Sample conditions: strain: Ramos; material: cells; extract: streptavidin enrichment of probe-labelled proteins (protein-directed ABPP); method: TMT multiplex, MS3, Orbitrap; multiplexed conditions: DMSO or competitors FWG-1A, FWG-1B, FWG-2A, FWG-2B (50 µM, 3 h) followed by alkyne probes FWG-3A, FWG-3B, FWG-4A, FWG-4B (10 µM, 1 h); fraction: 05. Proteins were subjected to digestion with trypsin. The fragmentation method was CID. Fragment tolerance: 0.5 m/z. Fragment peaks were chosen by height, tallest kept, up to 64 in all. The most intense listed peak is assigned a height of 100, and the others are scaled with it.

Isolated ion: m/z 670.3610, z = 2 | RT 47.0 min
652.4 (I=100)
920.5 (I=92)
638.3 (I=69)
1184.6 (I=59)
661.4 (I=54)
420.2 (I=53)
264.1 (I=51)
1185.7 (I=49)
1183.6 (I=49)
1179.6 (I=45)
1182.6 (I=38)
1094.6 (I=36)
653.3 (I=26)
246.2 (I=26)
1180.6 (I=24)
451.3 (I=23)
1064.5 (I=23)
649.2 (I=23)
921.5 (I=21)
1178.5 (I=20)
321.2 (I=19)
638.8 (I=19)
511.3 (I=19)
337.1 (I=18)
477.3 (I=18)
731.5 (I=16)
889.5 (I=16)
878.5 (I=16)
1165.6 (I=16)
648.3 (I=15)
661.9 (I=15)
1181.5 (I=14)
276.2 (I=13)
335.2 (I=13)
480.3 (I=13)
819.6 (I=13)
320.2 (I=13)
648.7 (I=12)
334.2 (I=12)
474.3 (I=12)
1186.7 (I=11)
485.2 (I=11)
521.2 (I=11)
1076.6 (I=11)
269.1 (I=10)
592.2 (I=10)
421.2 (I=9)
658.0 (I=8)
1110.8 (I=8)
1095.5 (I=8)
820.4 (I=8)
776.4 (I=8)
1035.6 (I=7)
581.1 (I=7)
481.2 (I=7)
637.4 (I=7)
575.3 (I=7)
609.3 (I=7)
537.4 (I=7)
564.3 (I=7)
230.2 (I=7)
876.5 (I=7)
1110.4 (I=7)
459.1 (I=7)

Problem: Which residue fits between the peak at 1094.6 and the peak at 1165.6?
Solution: For a gap of 71.0, the match is alanine (A), with residue mass 71.0.

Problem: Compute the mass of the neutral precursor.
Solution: Subtract 1.00728 from the m/z and multiply the result by 2: 1338.707 Da.

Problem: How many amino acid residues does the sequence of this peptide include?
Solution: Number of residues: 9.

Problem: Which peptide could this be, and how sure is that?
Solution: (tmtpro)-DTPLFSEAR
ID confidence: 0.98

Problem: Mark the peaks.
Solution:
ion	m/z
y8	920.5
prec-H2O++	661.4
b1	420.2
b7	1094.6
y2	246.2
y8 iso1	921.5
b4	731.5
b5	878.5
b8	1165.6
y7	819.6
b2	521.2
b7-H2O	1076.6
y5-NH3	592.2
b1 iso1	421.2
b7 iso1	1095.5
y7 iso1	820.4
y5	609.3

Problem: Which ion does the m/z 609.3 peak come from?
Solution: m/z 609.3 is y5: the last 5 residues (FSEAR), charge 1+.

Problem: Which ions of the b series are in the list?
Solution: b1, b2, b4, b5, b7 and b8.